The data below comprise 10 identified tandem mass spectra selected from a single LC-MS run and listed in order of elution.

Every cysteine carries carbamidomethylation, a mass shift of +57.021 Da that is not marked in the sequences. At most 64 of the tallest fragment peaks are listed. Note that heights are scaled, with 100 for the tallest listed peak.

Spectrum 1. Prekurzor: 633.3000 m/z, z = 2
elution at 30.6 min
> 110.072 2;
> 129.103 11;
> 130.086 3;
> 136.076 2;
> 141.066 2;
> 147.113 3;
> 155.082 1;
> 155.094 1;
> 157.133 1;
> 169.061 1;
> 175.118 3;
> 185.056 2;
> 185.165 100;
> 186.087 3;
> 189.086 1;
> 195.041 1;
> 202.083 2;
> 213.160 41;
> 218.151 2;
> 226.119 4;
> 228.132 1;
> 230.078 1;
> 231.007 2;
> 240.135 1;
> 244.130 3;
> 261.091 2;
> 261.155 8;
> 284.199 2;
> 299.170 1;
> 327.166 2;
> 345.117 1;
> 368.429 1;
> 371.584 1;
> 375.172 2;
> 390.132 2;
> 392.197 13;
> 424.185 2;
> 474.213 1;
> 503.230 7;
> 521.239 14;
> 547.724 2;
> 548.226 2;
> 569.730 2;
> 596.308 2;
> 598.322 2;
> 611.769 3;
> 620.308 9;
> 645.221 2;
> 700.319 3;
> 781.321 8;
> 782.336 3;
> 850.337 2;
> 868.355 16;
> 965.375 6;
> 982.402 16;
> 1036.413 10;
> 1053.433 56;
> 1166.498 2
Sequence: VIAN(deam)SCVEMNK [high, 98%]
From protein: N-acetylgalactosamine kinase (GALK2, Q01415)
Organism: Homo sapiens
Precursor neutral mass: 1264.585 Da
Annotated peaks: 129.103: y1-H2O | 130.086: y1-NH3 | 147.113: y1 | 185.165: a2 | 213.160: b2 | 244.130: y2-NH3 | 261.091: internal EM | 261.155: y2 | 284.199: b3 | 375.172: y3-NH3 | 392.197: y3 | 503.230: y4-H2O | 521.239: y4 | 620.308: y5 | 850.337: y7-NH3 | 965.375: y8-NH3 | 982.402: y8 | 1036.413: y9-NH3 | 1053.433: y9

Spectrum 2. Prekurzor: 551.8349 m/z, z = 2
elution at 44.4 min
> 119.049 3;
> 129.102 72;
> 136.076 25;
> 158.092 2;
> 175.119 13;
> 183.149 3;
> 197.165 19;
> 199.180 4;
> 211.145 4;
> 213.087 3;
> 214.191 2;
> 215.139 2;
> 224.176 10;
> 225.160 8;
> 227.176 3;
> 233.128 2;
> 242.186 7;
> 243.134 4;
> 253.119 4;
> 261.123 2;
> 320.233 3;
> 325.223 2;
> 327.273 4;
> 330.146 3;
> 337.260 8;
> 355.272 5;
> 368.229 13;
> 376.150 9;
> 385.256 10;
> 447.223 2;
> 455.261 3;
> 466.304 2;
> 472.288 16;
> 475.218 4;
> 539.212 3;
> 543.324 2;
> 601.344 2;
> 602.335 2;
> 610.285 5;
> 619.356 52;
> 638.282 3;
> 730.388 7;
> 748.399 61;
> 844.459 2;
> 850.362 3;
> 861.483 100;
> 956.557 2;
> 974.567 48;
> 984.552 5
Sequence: KLIEFSPLR [high, 99%]
From protein: N-acetylgalactosamine kinase (GALK2, Q01415)
Organism: Homo sapiens
Precursor neutral mass: 1101.655 Da
Annotated peaks: 158.092: y1-NH3 | 175.119: y1 | 183.149: internal PL-CO | 199.180: internal LI-CO | 211.145: internal PL | 214.191: a2 | 215.139: internal IE-CO | 224.176: b2-H2O | 225.160: b2-NH3 | 227.176: internal LI | 242.186: b2 | 243.134: internal IE | 327.273: a3 | 337.260: b3-H2O | 355.272: b3 | 368.229: y3-NH3 | 385.256: y3 | 455.261: y4-NH3 | 466.304: b4-H2O | 472.288: y4 | 543.324: p-NH3²⁺ | 601.344: y5-H2O | 602.335: y5-NH3 | 619.356: y5 | 730.388: y6-H2O | 748.399: y6 | 844.459: y7-NH3 | 861.483: y7 | 956.557: y8-H2O | 974.567: y8

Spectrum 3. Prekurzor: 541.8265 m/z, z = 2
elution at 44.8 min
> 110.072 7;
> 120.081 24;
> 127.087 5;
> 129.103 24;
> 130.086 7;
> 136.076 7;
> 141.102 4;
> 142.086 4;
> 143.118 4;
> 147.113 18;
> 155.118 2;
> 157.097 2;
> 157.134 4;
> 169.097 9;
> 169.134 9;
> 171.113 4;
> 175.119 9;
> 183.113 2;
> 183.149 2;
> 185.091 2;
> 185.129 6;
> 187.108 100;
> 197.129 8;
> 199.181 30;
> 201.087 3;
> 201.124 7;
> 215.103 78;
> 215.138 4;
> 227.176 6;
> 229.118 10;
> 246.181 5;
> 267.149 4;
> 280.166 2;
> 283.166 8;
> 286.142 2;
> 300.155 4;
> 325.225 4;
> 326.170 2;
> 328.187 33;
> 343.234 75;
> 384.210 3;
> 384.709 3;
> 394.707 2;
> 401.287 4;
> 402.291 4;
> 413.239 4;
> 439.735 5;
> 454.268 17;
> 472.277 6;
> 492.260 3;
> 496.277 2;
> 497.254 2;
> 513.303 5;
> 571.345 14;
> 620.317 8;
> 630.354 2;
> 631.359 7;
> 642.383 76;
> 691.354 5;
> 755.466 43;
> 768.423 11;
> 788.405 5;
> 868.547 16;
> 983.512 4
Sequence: DVLIAVEPVK [high, 99%]
From protein: N-acetylgalactosamine kinase (GALK2, Q01415)
Organism: Homo sapiens
Precursor neutral mass: 1081.638 Da
Annotated peaks: 129.103: y1-H2O | 130.086: y1-NH3 | 143.118: internal AV-CO | 147.113: y1 | 157.134: internal IA-CO | 169.134: internal PV-CO | 171.113: internal AV | 185.129: internal IA | 187.108: a2 | 197.129: internal PV | 199.181: internal LI-CO | 201.124: internal VE-CO | 215.103: b2 | 227.176: internal LI | 229.118: internal VE | 246.181: y2 | 300.155: internal AVE | 325.225: y3-H2O | 326.170: internal VEP | 328.187: b3 | 343.234: y3 | 413.239: internal IAVE | 454.268: y4-H2O | 472.277: y4 | 571.345: y5 | 642.383: y6 | 755.466: y7 | 868.547: y8

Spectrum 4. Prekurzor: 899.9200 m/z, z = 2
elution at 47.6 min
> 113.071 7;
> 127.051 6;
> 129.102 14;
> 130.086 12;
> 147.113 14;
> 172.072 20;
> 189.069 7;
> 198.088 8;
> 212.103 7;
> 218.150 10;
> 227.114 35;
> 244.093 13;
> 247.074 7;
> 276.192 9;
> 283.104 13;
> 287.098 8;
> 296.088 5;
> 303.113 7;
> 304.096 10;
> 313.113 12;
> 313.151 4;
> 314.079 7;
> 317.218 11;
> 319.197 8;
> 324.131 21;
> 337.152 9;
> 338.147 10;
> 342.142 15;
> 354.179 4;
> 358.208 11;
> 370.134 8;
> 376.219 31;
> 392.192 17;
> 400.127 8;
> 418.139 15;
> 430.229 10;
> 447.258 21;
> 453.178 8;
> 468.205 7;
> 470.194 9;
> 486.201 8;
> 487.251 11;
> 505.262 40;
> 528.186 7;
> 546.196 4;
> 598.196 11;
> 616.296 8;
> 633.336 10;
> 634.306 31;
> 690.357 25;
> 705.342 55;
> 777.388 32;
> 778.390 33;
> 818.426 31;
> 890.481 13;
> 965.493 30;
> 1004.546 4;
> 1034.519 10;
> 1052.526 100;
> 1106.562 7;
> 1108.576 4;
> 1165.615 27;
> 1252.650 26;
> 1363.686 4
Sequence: GGGMDQSISFLAEEGTAK isolated at M+1 [fairly high, 90%]
From protein: N-acetylgalactosamine kinase (GALK2, Q01415)
Organism: Homo sapiens
Precursor neutral mass: 1797.825 Da (M+1 peak)
Annotated peaks: 129.102: y1-H2O | 130.086: y1-NH3 | 147.113: y1 | 172.072: b3 | 189.069: internal GM | 218.150: y2 | 244.093: internal DQ | 247.074: internal MD | 303.113: b4 | 304.096: internal GMD | 319.197: y3 | 358.208: y4-H2O | 376.219: y4 | 400.127: b5-H2O | 418.139: b5 | 487.251: y5-H2O | 505.262: y5 | 528.186: b6-H2O | 546.196: b6 | 616.296: y6-H2O | 634.306: y6 | 705.342: y7 | 818.426: y8 | 965.493: y9 | 1034.519: y10-H2O | 1052.526: y10 | 1165.615: y11 | 1252.650: y12 | 1363.686: y13-NH3

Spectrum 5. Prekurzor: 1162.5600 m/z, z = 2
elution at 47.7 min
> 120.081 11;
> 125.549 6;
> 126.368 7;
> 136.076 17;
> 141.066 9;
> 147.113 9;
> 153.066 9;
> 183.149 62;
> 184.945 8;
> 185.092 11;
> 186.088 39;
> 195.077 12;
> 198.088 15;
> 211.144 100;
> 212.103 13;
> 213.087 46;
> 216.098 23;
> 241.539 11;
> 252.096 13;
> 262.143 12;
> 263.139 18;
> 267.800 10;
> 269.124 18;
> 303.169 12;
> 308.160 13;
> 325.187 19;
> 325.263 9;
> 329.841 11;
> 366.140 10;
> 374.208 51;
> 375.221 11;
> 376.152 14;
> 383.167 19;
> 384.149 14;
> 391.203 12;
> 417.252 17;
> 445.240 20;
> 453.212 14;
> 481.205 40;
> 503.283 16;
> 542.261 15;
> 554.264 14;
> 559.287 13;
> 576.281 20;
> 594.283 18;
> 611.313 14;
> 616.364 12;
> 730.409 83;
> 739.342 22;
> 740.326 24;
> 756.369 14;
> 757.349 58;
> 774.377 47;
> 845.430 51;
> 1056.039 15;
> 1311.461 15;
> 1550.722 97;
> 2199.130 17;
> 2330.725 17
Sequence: ANTNPLYPDFSTSAN(deam)NIQIDK [fairly high, 95%]
From protein: N-acetylgalactosamine kinase (GALK2, Q01415)
Organism: Homo sapiens
Precursor neutral mass: 2323.105 Da
Annotated peaks: 120.081: immonium F | 136.076: immonium Y | 147.113: y1 | 183.149: internal PL-CO | 185.092: internal PD-CO | 186.088: b2 | 198.088: internal NT-H2O | 211.144: internal PL | 212.103: internal NP | 213.087: internal PD | 216.098: internal NT | 262.143: y2 | 269.124: b3-H2O | 325.187: internal NPL | 374.208: internal PLY | 375.221: y3 | 376.152: internal YPD | 383.167: b4-H2O | 384.149: b4-NH3 | 481.205: b5-NH3 | 503.283: y4 | 594.283: b6-NH3 | 611.313: b6 | 616.364: y5 | 730.409: y6 | 756.369: b7-H2O | 757.349: b7-NH3 | 774.377: b7 | 845.430: y7 | 1550.722: y14

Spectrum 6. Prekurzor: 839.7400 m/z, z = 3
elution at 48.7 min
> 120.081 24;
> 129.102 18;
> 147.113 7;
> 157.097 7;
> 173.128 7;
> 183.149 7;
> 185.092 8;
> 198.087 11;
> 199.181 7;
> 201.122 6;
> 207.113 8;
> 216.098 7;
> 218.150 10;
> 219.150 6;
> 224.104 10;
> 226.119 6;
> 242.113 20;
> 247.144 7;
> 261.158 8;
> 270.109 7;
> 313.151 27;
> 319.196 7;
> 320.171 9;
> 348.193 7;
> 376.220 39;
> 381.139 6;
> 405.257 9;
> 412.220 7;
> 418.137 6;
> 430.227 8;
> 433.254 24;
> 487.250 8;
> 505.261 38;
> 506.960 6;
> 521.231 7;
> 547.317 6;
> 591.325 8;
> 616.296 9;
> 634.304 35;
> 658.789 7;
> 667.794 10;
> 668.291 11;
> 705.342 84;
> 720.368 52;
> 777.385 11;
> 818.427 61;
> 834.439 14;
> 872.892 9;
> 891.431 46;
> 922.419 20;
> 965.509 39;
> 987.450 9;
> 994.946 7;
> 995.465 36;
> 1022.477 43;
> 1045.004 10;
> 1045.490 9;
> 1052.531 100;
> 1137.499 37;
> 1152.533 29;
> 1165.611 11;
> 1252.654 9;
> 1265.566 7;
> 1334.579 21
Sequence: RYIGTEGGGMDQSISFLAEEGTAK [fairly high, 90%]
From protein: N-acetylgalactosamine kinase (GALK2, Q01415)
Organism: Homo sapiens
Precursor neutral mass: 2516.198 Da
Annotated peaks: 120.081: immonium F | 129.102: y1-H2O | 147.113: y1 | 198.087: internal QS-H2O | 201.122: y2-NH3 | 216.098: internal QS | 218.150: y2 | 261.158: internal FL | 319.196: y3 | 320.171: b2 | 348.193: internal ISF | 376.220: y4 | 405.257: a3 | 433.254: b3 | 487.250: y5-H2O | 505.261: y5 | 591.325: b5 | 616.296: y6-H2O | 634.304: y6 | 667.794: b13-H2O²⁺ | 668.291: b13-NH3²⁺ | 705.342: y7 | 720.368: b6 | 777.385: b7 | 818.427: y8 | 891.431: b9 | 1022.477: b10 | 1052.531: y10 | 1137.499: b11 | 1165.611: y11 | 1252.654: y12 | 1265.566: b12 | 1334.579: b13-H2O

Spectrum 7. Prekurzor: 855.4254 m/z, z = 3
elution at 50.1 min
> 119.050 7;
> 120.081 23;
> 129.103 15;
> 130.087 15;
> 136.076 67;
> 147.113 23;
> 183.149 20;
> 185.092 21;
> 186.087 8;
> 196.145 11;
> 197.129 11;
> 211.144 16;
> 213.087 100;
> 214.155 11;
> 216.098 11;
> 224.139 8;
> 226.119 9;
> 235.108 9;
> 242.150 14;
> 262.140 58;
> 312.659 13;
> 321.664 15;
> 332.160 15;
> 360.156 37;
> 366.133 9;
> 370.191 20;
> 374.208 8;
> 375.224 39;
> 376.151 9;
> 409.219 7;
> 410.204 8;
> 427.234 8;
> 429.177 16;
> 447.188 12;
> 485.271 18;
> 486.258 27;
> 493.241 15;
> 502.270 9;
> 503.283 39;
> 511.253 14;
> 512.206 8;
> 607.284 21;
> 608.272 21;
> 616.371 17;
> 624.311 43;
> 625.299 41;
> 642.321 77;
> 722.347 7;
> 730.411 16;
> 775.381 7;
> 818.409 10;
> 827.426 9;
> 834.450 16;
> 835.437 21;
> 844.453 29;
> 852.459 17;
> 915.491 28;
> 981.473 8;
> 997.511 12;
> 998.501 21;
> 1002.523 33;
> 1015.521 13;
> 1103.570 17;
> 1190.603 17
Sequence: QLANTNPLYPDFSTSANNIQIDK [high, 99%]
From protein: N-acetylgalactosamine kinase (GALK2, Q01415)
Organism: Homo sapiens
Precursor neutral mass: 2563.254 Da
Annotated peaks: 120.081: immonium F | 129.103: y1-H2O | 130.087: y1-NH3 | 136.076: immonium Y | 147.113: y1 | 183.149: internal PL-CO | 185.092: internal PD-CO | 186.087: internal AN | 211.144: internal PL | 213.087: internal PD | 214.155: a2 | 216.098: internal NT | 224.139: b2-H2O | 235.108: internal FS | 242.150: b2 | 262.140: y2 | 360.156: internal PDF | 374.208: internal PLY | 375.224: y3 | 376.151: internal YPD | 409.219: b4-H2O | 410.204: b4-NH3 | 427.234: b4 | 447.188: internal PDFS | 485.271: y4-H2O | 486.258: y4-NH3 | 503.283: y4 | 511.253: b5-NH3 | 616.371: y5 | 624.311: b6-H2O | 625.299: b6-NH3 | 642.321: b6 | 722.347: b7-NH3 | 730.411: y6 | 775.381: y14²⁺ | 827.426: y7-NH3 | 834.450: b8-H2O | 835.437: b8-NH3 | 844.453: y7 | 852.459: b8 | 915.491: y8 | 997.511: b9-H2O | 998.501: b9-NH3 | 1002.523: y9 | 1015.521: b9 | 1103.570: y10 | 1190.603: y11

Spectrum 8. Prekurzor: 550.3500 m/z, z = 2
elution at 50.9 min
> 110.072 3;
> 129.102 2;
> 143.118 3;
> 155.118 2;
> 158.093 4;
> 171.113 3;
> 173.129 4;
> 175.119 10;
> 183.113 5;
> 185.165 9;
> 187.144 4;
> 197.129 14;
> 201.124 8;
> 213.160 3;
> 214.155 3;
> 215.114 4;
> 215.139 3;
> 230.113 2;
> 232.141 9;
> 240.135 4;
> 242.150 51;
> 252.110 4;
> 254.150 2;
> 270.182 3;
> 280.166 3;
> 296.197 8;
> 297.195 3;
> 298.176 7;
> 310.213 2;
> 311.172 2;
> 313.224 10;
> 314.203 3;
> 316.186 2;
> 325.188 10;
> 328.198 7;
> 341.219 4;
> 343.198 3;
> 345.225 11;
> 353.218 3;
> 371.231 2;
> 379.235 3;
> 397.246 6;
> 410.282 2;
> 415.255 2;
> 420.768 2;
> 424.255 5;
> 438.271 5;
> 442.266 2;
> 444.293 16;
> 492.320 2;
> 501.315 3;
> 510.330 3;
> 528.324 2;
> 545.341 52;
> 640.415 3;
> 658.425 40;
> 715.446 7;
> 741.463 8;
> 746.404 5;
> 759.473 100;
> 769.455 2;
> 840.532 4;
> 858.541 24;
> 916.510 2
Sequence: AGLVTLTVLGR [fairly high, 90%]
From protein: N-acetylgalactosamine kinase (GALK2, Q01415)
Organism: Homo sapiens
Precursor neutral mass: 1098.685 Da
Annotated peaks: 143.118: internal GL-CO | 158.093: y1-NH3 | 171.113: internal GL | 173.129: internal VT-CO | 175.119: y1 | 183.113: internal VT-H2O | 185.165: internal LV-CO | 187.144: internal TL-CO | 197.129: internal TL-H2O | 201.124: internal VT | 213.160: internal LV | 214.155: a3 | 215.114: y2-NH3 | 215.139: internal TL | 232.141: y2 | 242.150: b3 | 270.182: internal GLV | 298.176: internal TLT-H2O | 313.224: a4 | 316.186: internal TLT | 328.198: y3-NH3 | 341.219: b4 | 345.225: y3 | 371.231: y7-H2O²⁺ | 415.255: internal VTLT | 420.768: y8-H2O²⁺ | 424.255: b5-H2O | 442.266: b5 | 444.293: y4 | 545.341: y5 | 640.415: y6-H2O | 658.425: y6 | 741.463: y7-H2O | 759.473: y7 | 840.532: y8-H2O | 858.541: y8

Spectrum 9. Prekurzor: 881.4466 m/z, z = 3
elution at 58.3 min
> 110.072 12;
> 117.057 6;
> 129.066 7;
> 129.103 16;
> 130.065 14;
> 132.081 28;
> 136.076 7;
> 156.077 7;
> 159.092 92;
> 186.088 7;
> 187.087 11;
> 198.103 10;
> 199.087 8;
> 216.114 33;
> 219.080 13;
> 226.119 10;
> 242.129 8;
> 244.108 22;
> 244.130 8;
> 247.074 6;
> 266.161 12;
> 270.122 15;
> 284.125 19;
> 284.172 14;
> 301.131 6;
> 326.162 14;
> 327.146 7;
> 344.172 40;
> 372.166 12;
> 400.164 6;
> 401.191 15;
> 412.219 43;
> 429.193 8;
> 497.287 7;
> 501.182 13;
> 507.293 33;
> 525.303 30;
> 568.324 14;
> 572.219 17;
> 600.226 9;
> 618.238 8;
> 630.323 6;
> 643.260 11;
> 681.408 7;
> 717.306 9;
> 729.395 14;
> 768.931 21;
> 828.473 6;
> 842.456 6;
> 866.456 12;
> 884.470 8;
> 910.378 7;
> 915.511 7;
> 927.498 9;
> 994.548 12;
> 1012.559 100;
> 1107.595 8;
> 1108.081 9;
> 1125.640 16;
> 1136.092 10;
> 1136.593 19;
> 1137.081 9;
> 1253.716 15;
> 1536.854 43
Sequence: AGWGGCTVSMVPADKLPSFLANVHK [high, 98%]
From protein: N-acetylgalactosamine kinase (GALK2, Q01415)
Organism: Homo sapiens
Precursor neutral mass: 2641.318 Da
Annotated peaks: 110.072: immonium H | 129.066: b2 | 129.103: y1-H2O | 159.092: immonium W | 186.088: internal AN | 216.114: internal GW-CO | 219.080: internal SM | 244.108: internal GW | 244.130: internal DK | 266.161: y2-H2O | 284.125: internal PAD | 284.172: y2 | 301.131: internal GWG | 344.172: a4 | 372.166: b4 | 401.191: a5 | 412.219: internal PADK | 429.193: b5 | 497.287: y4 | 525.303: internal PADKL | 568.324: y5 | 630.323: internal PSFLAN | 681.408: y6 | 768.931: y14²⁺ | 828.473: y7 | 915.511: y8 | 927.498: y17²⁺ | 994.548: y9-H2O | 1012.559: y9 | 1107.595: y20²⁺ | 1125.640: y10 | 1136.092: y21²⁺ | 1136.593: y21²⁺ M+1 | 1253.716: y11 | 1536.854: y14

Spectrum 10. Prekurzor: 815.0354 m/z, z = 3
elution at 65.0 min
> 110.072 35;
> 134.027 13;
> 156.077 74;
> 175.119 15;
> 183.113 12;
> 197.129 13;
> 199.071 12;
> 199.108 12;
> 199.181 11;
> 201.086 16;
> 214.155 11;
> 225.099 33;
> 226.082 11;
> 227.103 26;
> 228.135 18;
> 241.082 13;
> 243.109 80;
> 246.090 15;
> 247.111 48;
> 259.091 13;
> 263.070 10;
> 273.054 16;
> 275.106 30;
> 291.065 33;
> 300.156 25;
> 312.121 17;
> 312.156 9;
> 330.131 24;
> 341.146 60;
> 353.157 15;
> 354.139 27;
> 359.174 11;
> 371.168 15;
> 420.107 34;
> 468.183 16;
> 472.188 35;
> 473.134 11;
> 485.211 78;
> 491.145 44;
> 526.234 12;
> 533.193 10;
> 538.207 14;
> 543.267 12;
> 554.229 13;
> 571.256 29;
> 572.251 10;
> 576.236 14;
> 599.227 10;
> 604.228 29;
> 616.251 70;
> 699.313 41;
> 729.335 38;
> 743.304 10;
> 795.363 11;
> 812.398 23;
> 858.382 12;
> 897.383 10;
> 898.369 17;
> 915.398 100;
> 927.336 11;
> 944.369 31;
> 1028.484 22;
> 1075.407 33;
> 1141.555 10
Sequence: ICEEAPEN(deam)MVQLLGELMNQSH [high, 99%]
From protein: N-acetylgalactosamine kinase (GALK2, Q01415)
Organism: Homo sapiens
Precursor neutral mass: 2442.084 Da
Annotated peaks: 110.072: immonium H | 156.077: y1 | 199.108: internal PE-CO | 201.086: internal EA | 225.099: y2-H2O | 227.103: internal PE | 228.135: internal VQ | 241.082: internal EE-H2O | 243.109: y2 | 246.090: internal MN | 259.091: internal EE | 300.156: internal LGE | 312.121: internal EEA-H2O | 330.131: internal EEA | 353.157: y3-H2O | 354.139: y3-NH3 | 359.174: internal MVQ | 371.168: y3 | 468.183: y4-NH3 | 485.211: y4 | 599.227: y5-NH3 | 616.251: y5 | 729.335: y6 | 858.382: y7 | 897.383: y8-H2O | 898.369: y8-NH3 | 915.398: y8 | 927.336: b8-NH3 | 944.369: b8 | 1028.484: y9 | 1075.407: b9

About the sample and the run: Biological source: Homo sapiens. How were the ions fragmented? By HCD.